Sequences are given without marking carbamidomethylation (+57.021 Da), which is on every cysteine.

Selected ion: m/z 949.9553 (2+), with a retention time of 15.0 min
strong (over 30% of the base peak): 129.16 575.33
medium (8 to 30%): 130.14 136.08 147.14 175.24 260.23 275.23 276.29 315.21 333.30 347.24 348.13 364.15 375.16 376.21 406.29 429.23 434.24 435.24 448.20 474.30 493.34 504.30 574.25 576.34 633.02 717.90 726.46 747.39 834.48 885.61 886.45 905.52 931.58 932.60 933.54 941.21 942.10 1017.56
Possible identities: {"SGSTDQAVRDQFNSMKK": "very high"}
Chemical formula: C77H127N25O29S | Theoretical neutral mass: 1897.8952 Da | Mass error: +0.4 ppm | Cleavages seen: 8 of 16 | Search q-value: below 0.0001 | Protein's organism: Escherichia coli
Fragment ions: 147.14 = y1; 275.23 = y2; 406.29 = y3; 493.34 = y4; 726.46 = y12^2; 834.48 = y14^2; 333.30 = b4; 448.20 = b5; 1017.56 = b10; 129.16 = y1-H2O; 315.21 = b4-H2O; 941.21 = prec-H2O^2

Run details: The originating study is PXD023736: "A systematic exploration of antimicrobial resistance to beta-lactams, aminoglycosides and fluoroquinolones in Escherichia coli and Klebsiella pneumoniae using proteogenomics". Organism(s): Escherichia coli. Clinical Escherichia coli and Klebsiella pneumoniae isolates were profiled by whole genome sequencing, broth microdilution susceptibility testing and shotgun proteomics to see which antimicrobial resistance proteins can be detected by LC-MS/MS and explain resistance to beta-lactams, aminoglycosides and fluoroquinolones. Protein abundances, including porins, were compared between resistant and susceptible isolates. The sample: material: cell pellet; medium: Mueller-Hinton II broth; time: overnight culture. Proteolytic enzyme: trypsin. Instrument: Orbitrap Fusion Lumos; fragmentation: HCD. Low-resolution MS/MS; allow 0.5 m/z on fragment masses.